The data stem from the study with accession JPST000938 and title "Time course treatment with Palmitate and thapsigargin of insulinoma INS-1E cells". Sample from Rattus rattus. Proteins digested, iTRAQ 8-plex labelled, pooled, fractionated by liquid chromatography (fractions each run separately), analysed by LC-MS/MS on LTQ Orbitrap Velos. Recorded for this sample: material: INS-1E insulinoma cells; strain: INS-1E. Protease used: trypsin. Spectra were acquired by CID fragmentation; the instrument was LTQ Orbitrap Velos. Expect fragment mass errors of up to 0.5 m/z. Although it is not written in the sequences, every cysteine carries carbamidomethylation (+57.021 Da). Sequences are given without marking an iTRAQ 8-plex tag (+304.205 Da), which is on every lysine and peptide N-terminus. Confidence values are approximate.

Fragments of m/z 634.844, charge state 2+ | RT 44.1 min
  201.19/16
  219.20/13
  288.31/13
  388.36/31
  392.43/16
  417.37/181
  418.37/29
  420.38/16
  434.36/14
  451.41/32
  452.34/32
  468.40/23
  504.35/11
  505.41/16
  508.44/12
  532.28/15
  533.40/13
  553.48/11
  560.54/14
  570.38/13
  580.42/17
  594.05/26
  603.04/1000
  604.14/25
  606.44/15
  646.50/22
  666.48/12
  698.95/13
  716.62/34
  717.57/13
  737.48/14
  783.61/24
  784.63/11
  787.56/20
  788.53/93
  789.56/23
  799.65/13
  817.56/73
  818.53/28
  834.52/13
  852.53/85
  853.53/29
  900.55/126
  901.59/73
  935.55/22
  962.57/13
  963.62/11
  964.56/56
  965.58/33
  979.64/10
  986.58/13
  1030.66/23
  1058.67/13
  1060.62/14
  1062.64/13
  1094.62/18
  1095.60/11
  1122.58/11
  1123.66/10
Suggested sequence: M[Oxidation]TLADIER
How sure: near certain
Chemical formula: C46[13C]7H93N14[15N]O18S
Theoretical neutral mass: 1267.6749 Da
Matched intensity: 21%
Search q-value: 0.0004
Source protein: Electrogenic aspartate/glutamate antiporter SLC25A13, mitochondrial (Slc25a13, F1LZW6)
Residues: 285-292
Measured neutral mass: 1267.673 Da
Order taken from the database: L3-D5, E7-R8
Interpreted peaks:
ion	m/z
y3	417.37
b5	852.53
y7	817.56
y6	716.62
b6	965.58
b1	452.34
b5 iso1	853.53
y3 iso1	418.37
y7 iso1	818.53
y6 iso1	717.57